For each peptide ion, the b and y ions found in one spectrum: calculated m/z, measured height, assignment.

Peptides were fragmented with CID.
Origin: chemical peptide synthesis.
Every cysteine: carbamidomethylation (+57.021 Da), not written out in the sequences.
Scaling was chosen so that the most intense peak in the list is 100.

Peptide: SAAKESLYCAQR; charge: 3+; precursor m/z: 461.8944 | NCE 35
m/z 152.092 | I 0.3 | assignment y2^2+
m/z 159.076 | I 7.6 | assignment b2
m/z 175.119 | I 2.3 | assignment y1
m/z 187.611 | I 0.7 | assignment y3^2+
m/z 230.114 | I 1.2 | assignment b3
m/z 244.129 | I 1.5 | assignment b5^2+
m/z 267.626 | I 21.6 | assignment y4^2+
m/z 287.645 | I 1.1 | assignment b6^2+
m/z 303.178 | I 10.8 | assignment y2
m/z 344.187 | I 6.8 | assignment b7^2+
m/z 349.158 | I 45.7 | assignment y5^2+
m/z 358.208 | I 2.5 | assignment b4
m/z 374.215 | I 43.9 | assignment y3
m/z 405.700 | I 2.1 | assignment y6^2+
m/z 425.719 | I 27.4 | assignment b8^2+
m/z 449.216 | I 1.6 | assignment y7^2+
m/z 487.251 | I 2.0 | assignment b5
m/z 505.734 | I 27.7 | assignment b9^2+
m/z 513.737 | I 1.5 | assignment y8^2+
m/z 534.245 | I 69.0 | assignment y4
m/z 541.253 | I 3.2 | assignment b10^2+
m/z 574.283 | I 5.4 | assignment b6
m/z 577.785 | I 6.0 | assignment y9^2+
m/z 605.282 | I 4.2 | assignment b11^2+
m/z 613.303 | I 100.0 | assignment y10^2+
m/z 648.822 | I 3.8 | assignment y11^2+
m/z 687.367 | I 46.0 | assignment b7
m/z 697.309 | I 17.0 | assignment y5
m/z 810.393 | I 0.5 | assignment y6
m/z 850.430 | I 14.0 | assignment b8
m/z 897.425 | I 0.4 | assignment y7
m/z 1010.461 | I 0.6 | assignment b9
m/z 1026.467 | I 0.3 | assignment y8
m/z 1081.498 | I 0.1 | assignment b10

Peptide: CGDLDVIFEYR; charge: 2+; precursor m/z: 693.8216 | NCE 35
m/z 218.059 | I 3.9 | assignment b2
m/z 333.086 | I 37.4 | assignment b3
m/z 338.182 | I 24.3 | assignment y2
m/z 413.727 | I 1.1 | assignment y6^2+
m/z 446.170 | I 11.1 | assignment b4
m/z 467.225 | I 26.4 | assignment y3
m/z 471.240 | I 0.3 | assignment y7^2+
m/z 561.197 | I 31.1 | assignment b5
m/z 585.295 | I 0.5 | assignment y9^2+
m/z 613.806 | I 1.7 | assignment y10^2+
m/z 614.293 | I 100.0 | assignment y4
m/z 660.266 | I 43.3 | assignment b6
m/z 727.377 | I 95.7 | assignment y5
m/z 773.350 | I 43.2 | assignment b7
m/z 826.446 | I 47.1 | assignment y6
m/z 920.418 | I 15.9 | assignment b8
m/z 941.473 | I 69.5 | assignment y7
m/z 1049.461 | I 17.8 | assignment b9
m/z 1054.557 | I 24.6 | assignment y8
m/z 1169.584 | I 8.9 | assignment y9
m/z 1212.524 | I 5.7 | assignment b10
m/z 1226.605 | I 1.7 | assignment y10

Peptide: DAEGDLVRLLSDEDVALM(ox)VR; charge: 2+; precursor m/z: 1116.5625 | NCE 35
m/z 373.135 | I 0.3 | assignment b4
m/z 421.223 | I 0.9 | assignment y3
m/z 488.162 | I 1.6 | assignment b5
m/z 534.307 | I 1.8 | assignment y4
m/z 601.246 | I 2.4 | assignment b6
m/z 605.344 | I 3.1 | assignment y5
m/z 642.825 | I 3.3 | assignment b12^2+
m/z 688.858 | I 0.9 | assignment y12^2+
m/z 700.315 | I 1.3 | assignment b7
m/z 704.412 | I 50.8 | assignment y6
m/z 707.346 | I 0.6 | assignment b13^2+
m/z 764.860 | I 0.4 | assignment b14^2+
m/z 814.394 | I 1.8 | assignment b15^2+
m/z 816.443 | I 3.8 | assignment y14^2+
m/z 819.439 | I 8.9 | assignment y7
m/z 856.416 | I 7.1 | assignment b8
m/z 872.985 | I 81.4 | assignment y15^2+
m/z 906.455 | I 0.8 | assignment b17^2+
m/z 930.498 | I 5.7 | assignment y16^2+
m/z 948.482 | I 71.0 | assignment y8
m/z 969.500 | I 10.1 | assignment b9
m/z 979.972 | I 1.2 | assignment b18^2+
m/z 1029.507 | I 3.1 | assignment b19^2+
m/z 1063.509 | I 8.1 | assignment y9
m/z 1082.584 | I 8.4 | assignment b10
m/z 1150.541 | I 8.3 | assignment y10
m/z 1169.616 | I 12.6 | assignment b11
m/z 1263.625 | I 4.3 | assignment y11
m/z 1284.643 | I 100.0 | assignment b12
m/z 1376.709 | I 6.1 | assignment y12
m/z 1413.686 | I 18.5 | assignment b13
m/z 1528.713 | I 84.8 | assignment b14
m/z 1532.810 | I 1.0 | assignment y13
m/z 1627.781 | I 5.0 | assignment b15
m/z 1698.818 | I 3.7 | assignment b16
m/z 1744.963 | I 0.3 | assignment y15
m/z 1811.902 | I 3.7 | assignment b17
m/z 1859.990 | I 0.7 | assignment y16

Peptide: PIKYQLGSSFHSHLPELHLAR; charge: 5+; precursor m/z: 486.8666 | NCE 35
m/z 166.105 | I 3.2 | assignment y4^3+
m/z 170.123 | I 0.8 | assignment b3^2+
m/z 175.119 | I 8.1 | assignment y1
m/z 180.124 | I 0.5 | assignment y3^2+
m/z 203.799 | I 0.8 | assignment y5^3+
m/z 211.144 | I 8.3 | assignment b2
m/z 246.156 | I 8.6 | assignment y2
m/z 246.813 | I 1.5 | assignment y6^3+
m/z 248.653 | I 26.0 | assignment y4^2+
m/z 279.164 | I 2.5 | assignment y7^3+
m/z 305.195 | I 72.9 | assignment y5^2+
m/z 316.859 | I 7.2 | assignment y8^3+
m/z 339.239 | I 4.6 | assignment b3
m/z 359.240 | I 62.7 | assignment y3
m/z 362.545 | I 9.5 | assignment y9^3+
m/z 372.226 | I 11.3 | assignment b6^2+
m/z 391.556 | I 20.8 | assignment y10^3+
m/z 418.243 | I 24.1 | assignment y7^2+
m/z 420.224 | I 14.2 | assignment b11^3+
m/z 437.242 | I 10.2 | assignment y11^3+
m/z 444.253 | I 11.7 | assignment b8^2+
m/z 449.235 | I 10.0 | assignment b12^3+
m/z 474.785 | I 35.2 | assignment y8^2+
m/z 487.769 | I 0.4 | assignment b9^2+
m/z 494.921 | I 4.1 | assignment b13^3+
m/z 496.299 | I 16.2 | assignment y4
m/z 502.302 | I 3.5 | assignment b4
m/z 515.276 | I 8.9 | assignment y13^3+
m/z 532.616 | I 7.3 | assignment b14^3+
m/z 543.314 | I 14.2 | assignment y9^2+
m/z 544.286 | I 10.6 | assignment y14^3+
m/z 561.303 | I 11.9 | assignment b10^2+
m/z 563.294 | I 53.5 | assignment y15^3+
m/z 564.967 | I 7.2 | assignment b15^3+
m/z 586.830 | I 6.9 | assignment y10^2+
m/z 600.988 | I 17.2 | assignment y16^3+
m/z 607.981 | I 100.0 | assignment b16^3+
m/z 609.383 | I 10.4 | assignment y5
m/z 629.833 | I 11.0 | assignment b11^2+
m/z 630.361 | I 11.6 | assignment b5
m/z 643.674 | I 5.6 | assignment y17^3+
m/z 645.676 | I 49.5 | assignment b17^3+
m/z 655.360 | I 2.3 | assignment y11^2+
m/z 673.349 | I 11.3 | assignment b12^2+
m/z 691.362 | I 4.2 | assignment b18^3+
m/z 698.029 | I 11.4 | assignment y18^3+
m/z 729.057 | I 5.8 | assignment b19^3+
m/z 738.426 | I 4.7 | assignment y6
m/z 741.878 | I 10.9 | assignment b13^2+
m/z 743.445 | I 0.9 | assignment b6
m/z 772.410 | I 17.3 | assignment y13^2+
m/z 778.422 | I 1.6 | assignment y20^3+
m/z 798.420 | I 22.8 | assignment b14^2+
m/z 800.466 | I 2.5 | assignment b7
m/z 835.478 | I 16.2 | assignment y7
m/z 844.437 | I 5.6 | assignment y15^2+
m/z 887.499 | I 1.6 | assignment b8
m/z 900.979 | I 4.1 | assignment y16^2+
m/z 911.468 | I 5.7 | assignment b16^2+
m/z 948.562 | I 1.8 | assignment y8
m/z 965.008 | I 0.1 | assignment y17^2+
m/z 968.010 | I 0.1 | assignment b17^2+
m/z 974.531 | I 0.6 | assignment b9
m/z 1046.540 | I 0.2 | assignment y18^2+
m/z 1085.621 | I 0.1 | assignment y9
m/z 1121.599 | I 0.4 | assignment b10
m/z 1172.653 | I 0.1 | assignment y10
m/z 1258.658 | I 0.2 | assignment b11
m/z 1345.690 | I 0.1 | assignment b12

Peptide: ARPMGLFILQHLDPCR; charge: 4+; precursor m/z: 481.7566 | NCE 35
m/z 163.103 | I 0.1 | assignment b3^2+
m/z 168.078 | I 0.2 | assignment y2^2+
m/z 175.119 | I 0.6 | assignment y1
m/z 216.605 | I 1.2 | assignment y3^2+
m/z 228.146 | I 0.8 | assignment b2
m/z 257.134 | I 0.6 | assignment b5^2+
m/z 266.462 | I 0.5 | assignment y6^3+
m/z 274.118 | I 0.2 | assignment y4^2+
m/z 309.148 | I 0.7 | assignment y7^3+
m/z 313.676 | I 25.8 | assignment b6^2+
m/z 325.198 | I 0.8 | assignment b3
m/z 330.660 | I 0.7 | assignment y5^2+
m/z 335.150 | I 1.2 | assignment y2
m/z 346.843 | I 2.0 | assignment y8^3+
m/z 384.538 | I 25.9 | assignment y9^3+
m/z 387.210 | I 41.6 | assignment b7^2+
m/z 399.190 | I 5.2 | assignment y6^2+
m/z 422.238 | I 1.5 | assignment b11^3+
m/z 432.202 | I 18.0 | assignment y3
m/z 433.561 | I 100.0 | assignment y10^3+
m/z 443.752 | I 58.8 | assignment b8^2+
m/z 456.239 | I 1.8 | assignment b4
m/z 459.932 | I 1.7 | assignment b12^3+
m/z 471.255 | I 5.2 | assignment y11^3+
m/z 498.275 | I 10.9 | assignment b13^3+
m/z 500.294 | I 32.6 | assignment b9^2+
m/z 513.260 | I 9.0 | assignment b5
m/z 519.761 | I 93.3 | assignment y8^2+
m/z 530.626 | I 0.6 | assignment b14^3+
m/z 547.229 | I 2.2 | assignment y4
m/z 564.323 | I 3.3 | assignment b10^2+
m/z 566.294 | I 1.4 | assignment y14^3+
m/z 576.303 | I 99.3 | assignment y9^2+
m/z 618.327 | I 16.9 | assignment y15^3+
m/z 626.344 | I 36.0 | assignment b6
m/z 632.853 | I 3.1 | assignment b11^2+
m/z 649.837 | I 62.6 | assignment y10^2+
m/z 660.313 | I 1.0 | assignment y5
m/z 689.395 | I 0.2 | assignment b12^2+
m/z 706.379 | I 1.1 | assignment y11^2+
m/z 734.890 | I 2.1 | assignment y12^2+
m/z 746.908 | I 1.0 | assignment b13^2+
m/z 773.413 | I 16.2 | assignment b7
m/z 795.435 | I 0.1 | assignment b14^2+
m/z 797.372 | I 0.5 | assignment y6
m/z 875.450 | I 0.1 | assignment b15^2+
m/z 886.497 | I 2.5 | assignment b8
m/z 925.431 | I 0.1 | assignment y7

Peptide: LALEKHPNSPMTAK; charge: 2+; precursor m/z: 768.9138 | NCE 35
m/z 298.213 | I 4.4 | assignment b3
m/z 319.198 | I 2.2 | assignment y3
m/z 395.235 | I 1.2 | assignment b7^2+
m/z 423.213 | I 1.1 | assignment y8^2+
m/z 427.255 | I 19.3 | assignment b4
m/z 450.238 | I 1.5 | assignment y4
m/z 452.256 | I 1.0 | assignment b8^2+
m/z 491.742 | I 3.1 | assignment y9^2+
m/z 544.298 | I 4.9 | assignment b10^2+
m/z 547.291 | I 12.3 | assignment y5
m/z 555.350 | I 16.8 | assignment b5
m/z 555.790 | I 16.8 | assignment y10^2+
m/z 609.819 | I 1.5 | assignment b11^2+
m/z 620.311 | I 8.0 | assignment y11^2+
m/z 634.323 | I 8.3 | assignment y6
m/z 660.342 | I 4.0 | assignment b12^2+
m/z 676.853 | I 12.9 | assignment y12^2+
m/z 692.409 | I 6.7 | assignment b6
m/z 695.861 | I 8.9 | assignment b13^2+
m/z 712.372 | I 11.0 | assignment y13^2+
m/z 748.366 | I 21.3 | assignment y7
m/z 789.462 | I 1.5 | assignment b7
m/z 845.419 | I 100.0 | assignment y8
m/z 903.505 | I 5.1 | assignment b8
m/z 982.477 | I 66.1 | assignment y9
m/z 990.537 | I 7.0 | assignment b9
m/z 1087.589 | I 0.5 | assignment b10
m/z 1110.572 | I 9.9 | assignment y10
m/z 1218.630 | I 2.9 | assignment b11
m/z 1239.615 | I 9.4 | assignment y11
m/z 1319.678 | I 1.9 | assignment b12
m/z 1352.699 | I 0.8 | assignment y12
m/z 1390.715 | I 3.0 | assignment b13

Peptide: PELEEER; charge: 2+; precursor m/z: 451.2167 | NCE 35
m/z 175.119 | I 5.1 | assignment y1
m/z 227.103 | I 41.0 | assignment b2
m/z 281.627 | I 0.3 | assignment y4^2+
m/z 304.162 | I 26.3 | assignment y2
m/z 338.169 | I 2.1 | assignment y5^2+
m/z 340.187 | I 12.3 | assignment b3
m/z 402.690 | I 0.3 | assignment y6^2+
m/z 433.204 | I 15.3 | assignment y3
m/z 469.229 | I 5.3 | assignment b4
m/z 562.247 | I 26.2 | assignment y4
m/z 598.272 | I 12.5 | assignment b5
m/z 675.331 | I 100.0 | assignment y5
m/z 727.314 | I 3.7 | assignment b6
m/z 804.373 | I 22.2 | assignment y6

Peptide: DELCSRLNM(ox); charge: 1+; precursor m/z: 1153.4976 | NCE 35
m/z 358.161 | I 0.5 | assignment b3
m/z 393.180 | I 0.3 | assignment y3
m/z 518.192 | I 1.4 | assignment b4
m/z 549.281 | I 0.6 | assignment y4
m/z 605.224 | I 0.8 | assignment b5
m/z 636.313 | I 1.7 | assignment y5
m/z 761.325 | I 14.5 | assignment b6
m/z 796.344 | I 1.9 | assignment y6
m/z 874.409 | I 6.6 | assignment b7
m/z 909.428 | I 35.5 | assignment y7
m/z 988.452 | I 33.3 | assignment b8
m/z 1038.471 | I 100.0 | assignment y8

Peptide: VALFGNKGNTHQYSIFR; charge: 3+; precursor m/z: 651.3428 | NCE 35
m/z 218.139 | I 0.7 | assignment y3^2+
m/z 284.197 | I 11.4 | assignment b3
m/z 322.187 | I 4.3 | assignment y2
m/z 343.187 | I 1.3 | assignment y5^2+
m/z 394.227 | I 2.0 | assignment b8^2+
m/z 407.216 | I 2.6 | assignment y6^2+
m/z 431.265 | I 4.5 | assignment b4
m/z 435.271 | I 5.3 | assignment y3
m/z 451.248 | I 2.5 | assignment b9^2+
m/z 475.746 | I 12.7 | assignment y7^2+
m/z 488.287 | I 7.6 | assignment b5
m/z 522.303 | I 10.3 | assignment y4
m/z 526.270 | I 9.2 | assignment y8^2+
m/z 570.301 | I 17.2 | assignment b11^2+
m/z 583.291 | I 5.4 | assignment y9^2+
m/z 602.330 | I 4.0 | assignment b6
m/z 611.802 | I 9.5 | assignment y10^2+
m/z 634.331 | I 51.6 | assignment b12^2+
m/z 675.849 | I 10.2 | assignment y11^2+
m/z 685.367 | I 30.3 | assignment y5
m/z 715.862 | I 5.8 | assignment b13^2+
m/z 730.425 | I 7.4 | assignment b7
m/z 732.871 | I 11.1 | assignment y12^2+
m/z 759.378 | I 4.9 | assignment b14^2+
m/z 761.381 | I 100.0 | assignment y13^2+
m/z 787.446 | I 23.2 | assignment b8
m/z 813.425 | I 31.0 | assignment y6
m/z 834.916 | I 61.3 | assignment y14^2+
m/z 889.455 | I 6.0 | assignment b16^2+
m/z 891.458 | I 69.7 | assignment y15^2+
m/z 901.489 | I 5.2 | assignment b9
m/z 926.976 | I 9.7 | assignment y16^2+
m/z 950.484 | I 5.1 | assignment y7
m/z 1002.537 | I 6.0 | assignment b10
m/z 1051.532 | I 0.8 | assignment y8
m/z 1139.596 | I 1.8 | assignment b11
m/z 1165.575 | I 1.3 | assignment y9
m/z 1222.596 | I 2.5 | assignment y10
m/z 1350.691 | I 0.4 | assignment y11

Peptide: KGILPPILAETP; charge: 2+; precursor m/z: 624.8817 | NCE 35
m/z 186.124 | I 0.1 | assignment b2
m/z 217.118 | I 2.8 | assignment y2
m/z 299.208 | I 0.7 | assignment b3
m/z 346.161 | I 0.9 | assignment y3
m/z 360.244 | I 0.2 | assignment b7^2+
m/z 412.292 | I 10.7 | assignment b4
m/z 417.198 | I 1.0 | assignment y4
m/z 452.305 | I 3.0 | assignment b9^2+
m/z 509.345 | I 1.5 | assignment b5
m/z 516.826 | I 11.6 | assignment b10^2+
m/z 530.282 | I 2.8 | assignment y5
m/z 567.350 | I 100.0 | assignment b11^2+
m/z 606.397 | I 7.7 | assignment b6
m/z 643.366 | I 0.7 | assignment y6
m/z 719.481 | I 3.8 | assignment b7
m/z 740.419 | I 2.1 | assignment y7
m/z 832.565 | I 4.4 | assignment b8
m/z 837.472 | I 7.3 | assignment y8
m/z 903.603 | I 3.6 | assignment b9
m/z 950.556 | I 0.4 | assignment y9
m/z 1032.645 | I 9.3 | assignment b10
m/z 1063.640 | I 0.1 | assignment y10
m/z 1120.661 | I 0.3 | assignment y11
m/z 1133.693 | I 23.1 | assignment b11

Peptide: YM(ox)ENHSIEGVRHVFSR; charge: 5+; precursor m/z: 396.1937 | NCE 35
m/z 175.119 | I 3.3 | assignment y1
m/z 205.113 | I 2.0 | assignment y3^2+
m/z 254.648 | I 16.6 | assignment y4^2+
m/z 262.151 | I 23.1 | assignment y2
m/z 267.821 | I 4.0 | assignment y6^3+
m/z 311.106 | I 8.0 | assignment b2
m/z 319.851 | I 27.7 | assignment y8^3+
m/z 323.177 | I 5.9 | assignment y5^2+
m/z 346.129 | I 16.6 | assignment b5^2+
m/z 362.865 | I 4.8 | assignment y9^3+
m/z 389.645 | I 100.0 | assignment b6^2+
m/z 401.228 | I 4.3 | assignment y6^2+
m/z 409.219 | I 32.6 | assignment y3
m/z 429.570 | I 46.6 | assignment y11^3+
m/z 440.149 | I 5.6 | assignment b3
m/z 446.187 | I 9.5 | assignment b7^2+
m/z 475.257 | I 13.2 | assignment y12^3+
m/z 479.272 | I 22.7 | assignment y8^2+
m/z 490.558 | I 41.5 | assignment b12^3+
m/z 508.288 | I 7.0 | assignment y4
m/z 510.708 | I 5.5 | assignment b8^2+
m/z 513.271 | I 7.5 | assignment y13^3+
m/z 523.581 | I 5.2 | assignment b13^3+
m/z 539.219 | I 2.2 | assignment b9^2+
m/z 543.794 | I 42.8 | assignment y9^2+
m/z 554.192 | I 5.6 | assignment b4
m/z 556.285 | I 5.4 | assignment y14^3+
m/z 572.603 | I 2.3 | assignment b14^3+
m/z 600.336 | I 3.5 | assignment y10^2+
m/z 601.614 | I 0.9 | assignment b15^3+
m/z 605.297 | I 2.7 | assignment y15^3+
m/z 643.852 | I 4.4 | assignment y11^2+
m/z 645.347 | I 3.6 | assignment y5
m/z 666.804 | I 3.6 | assignment b11^2+
m/z 691.250 | I 0.9 | assignment b5
m/z 712.381 | I 0.4 | assignment y12^2+
m/z 735.333 | I 7.5 | assignment b12^2+
m/z 769.403 | I 0.3 | assignment y13^2+
m/z 778.282 | I 0.3 | assignment b6
m/z 784.867 | I 0.3 | assignment b13^2+
m/z 858.402 | I 0.3 | assignment b14^2+
m/z 891.367 | I 0.1 | assignment b7
m/z 900.516 | I 0.1 | assignment y7
m/z 1020.409 | I 0.1 | assignment b8
m/z 1077.431 | I 0.1 | assignment b9
m/z 1176.499 | I 0.2 | assignment b10
m/z 1332.600 | I 0.1 | assignment b11